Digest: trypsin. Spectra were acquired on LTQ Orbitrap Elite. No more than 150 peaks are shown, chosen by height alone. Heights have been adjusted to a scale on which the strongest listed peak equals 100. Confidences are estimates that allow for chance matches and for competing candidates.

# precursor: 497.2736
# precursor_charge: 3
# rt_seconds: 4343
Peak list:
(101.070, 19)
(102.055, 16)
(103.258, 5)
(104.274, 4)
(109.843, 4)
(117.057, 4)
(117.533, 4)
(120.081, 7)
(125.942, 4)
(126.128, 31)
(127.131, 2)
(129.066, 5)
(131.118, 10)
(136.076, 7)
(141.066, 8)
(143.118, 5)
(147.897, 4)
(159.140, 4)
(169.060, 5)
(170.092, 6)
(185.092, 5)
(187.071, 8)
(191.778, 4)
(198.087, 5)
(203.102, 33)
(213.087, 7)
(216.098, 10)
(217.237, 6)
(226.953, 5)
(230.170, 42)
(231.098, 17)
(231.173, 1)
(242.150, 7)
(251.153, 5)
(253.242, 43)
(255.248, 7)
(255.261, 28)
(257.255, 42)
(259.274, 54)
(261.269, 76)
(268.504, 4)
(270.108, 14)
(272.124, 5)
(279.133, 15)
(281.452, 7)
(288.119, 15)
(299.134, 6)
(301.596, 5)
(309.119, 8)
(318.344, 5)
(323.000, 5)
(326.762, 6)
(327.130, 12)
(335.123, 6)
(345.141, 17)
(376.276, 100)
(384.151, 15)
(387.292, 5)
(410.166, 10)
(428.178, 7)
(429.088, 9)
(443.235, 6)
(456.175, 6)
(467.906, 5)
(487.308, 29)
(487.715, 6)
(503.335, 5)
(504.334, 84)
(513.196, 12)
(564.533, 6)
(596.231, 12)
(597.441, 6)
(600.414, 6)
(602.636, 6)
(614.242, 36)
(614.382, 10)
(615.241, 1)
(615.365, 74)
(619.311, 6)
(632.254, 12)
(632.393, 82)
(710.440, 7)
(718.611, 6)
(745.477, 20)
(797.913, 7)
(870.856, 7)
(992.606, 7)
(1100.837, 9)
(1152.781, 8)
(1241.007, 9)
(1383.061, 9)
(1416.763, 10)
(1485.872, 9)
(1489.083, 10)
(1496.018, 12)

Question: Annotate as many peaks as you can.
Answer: 101.070 is immonium Q; 102.055 is immonium E; 126.128 is reporter; 127.131 is reporter; 169.060 is int EG-H2O; 187.071 is int EG; 198.087 is int GGT-H2O; 203.102 is a2; 213.087 is b2-H2O; 216.098 is int GGT; 230.170 is tag ion; 231.098 is b2; 231.173 is tag ion 13C; 242.150 is int IQ; 270.108 is b3-H2O; 288.119 is b3; 327.130 is b4-H2O; 345.141 is b4; 376.276 is y1; 428.178 is b5-H2O; 487.308 is y2-NH3; 504.334 is y2; 614.242 is b7-H2O; 614.382 is y3-H2O; 615.241 is b7-H2O 13C; 615.365 is y3-NH3; 632.254 is b7; 632.393 is y3; 745.477 is y4

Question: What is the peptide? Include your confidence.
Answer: TEGGTEGIIQQK(tmt)
Probability: 99%

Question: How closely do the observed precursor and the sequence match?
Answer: Compared with the calculated m/z (497.2735), the error amounts to +0.2 ppm.

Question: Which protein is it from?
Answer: SCO-spondin (MGAL_10B040589, A0A8B6DPQ0), residues 211 to 222.

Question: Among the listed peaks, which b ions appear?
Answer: b2, b3, b4 and b7.